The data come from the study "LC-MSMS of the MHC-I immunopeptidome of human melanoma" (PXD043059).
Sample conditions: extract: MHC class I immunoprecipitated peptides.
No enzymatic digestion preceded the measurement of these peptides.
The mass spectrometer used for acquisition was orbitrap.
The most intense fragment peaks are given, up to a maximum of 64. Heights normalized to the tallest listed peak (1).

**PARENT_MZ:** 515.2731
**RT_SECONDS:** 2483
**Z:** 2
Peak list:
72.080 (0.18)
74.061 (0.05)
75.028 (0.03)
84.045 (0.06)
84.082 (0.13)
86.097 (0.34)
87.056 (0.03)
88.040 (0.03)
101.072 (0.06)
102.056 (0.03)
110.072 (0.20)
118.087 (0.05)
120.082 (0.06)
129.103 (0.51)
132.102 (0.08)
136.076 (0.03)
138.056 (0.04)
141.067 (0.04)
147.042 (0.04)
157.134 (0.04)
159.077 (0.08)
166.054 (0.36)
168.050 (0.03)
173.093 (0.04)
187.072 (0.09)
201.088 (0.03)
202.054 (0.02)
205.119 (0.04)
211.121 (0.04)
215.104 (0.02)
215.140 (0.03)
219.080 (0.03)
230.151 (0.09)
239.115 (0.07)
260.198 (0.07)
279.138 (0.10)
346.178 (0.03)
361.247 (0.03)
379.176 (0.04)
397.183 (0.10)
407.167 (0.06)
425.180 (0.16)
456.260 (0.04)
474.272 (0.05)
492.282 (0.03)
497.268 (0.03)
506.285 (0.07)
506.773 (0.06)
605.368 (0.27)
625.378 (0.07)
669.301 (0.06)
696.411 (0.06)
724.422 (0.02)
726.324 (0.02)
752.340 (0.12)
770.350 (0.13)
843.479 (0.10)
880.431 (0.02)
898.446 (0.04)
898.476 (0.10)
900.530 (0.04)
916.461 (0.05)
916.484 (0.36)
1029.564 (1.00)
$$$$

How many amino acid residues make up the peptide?
Residues: 9.

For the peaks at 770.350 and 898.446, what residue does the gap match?
The peaks are 128.096 apart, matching lysine (K) with residue mass 128.095.

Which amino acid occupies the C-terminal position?
Leucine or isoleucine, L/I.

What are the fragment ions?
132.102 -> y1 +L, 260.198 -> y2 +K, 361.247 -> y3 +T, 605.368 -> y5 +PF, 843.479 -> y7 +TH, 187.072 -> b2 +GE, 425.180 -> b4 +TH, 669.301 -> b6 +PF, 770.350 -> b7 +T, 898.446 -> b8 +K, 724.422 -> y6-H2O, 407.167 -> b4-H2O, 752.340 -> b7-H2O, 880.431 -> b8-H2O, 159.077 -> a2, 397.183 -> a4, 346.178 -> internal PFT, 474.272 -> internal PFTK, 74.061 -> T immonium, 84.045 -> E-H2O immonium, 84.082 -> K-NH3 immonium, 86.097 -> L/I immonium, 102.056 -> E immonium, 110.072 -> H immonium, 120.082 -> F immonium

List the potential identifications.
GETHPFTKL
Probability correct: 99%
Also possible: n/a

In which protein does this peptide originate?
Leukotriene A-4 hydrolase (LTA4H, P09960), residues 358 to 366.

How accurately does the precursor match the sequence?
Taking 515.2718 as the calculated m/z, the error equals +2.5 ppm.

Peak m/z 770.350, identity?
m/z 770.350 is labelled b7, which refers to the first 7 residues (GETHPFT), charge 1+.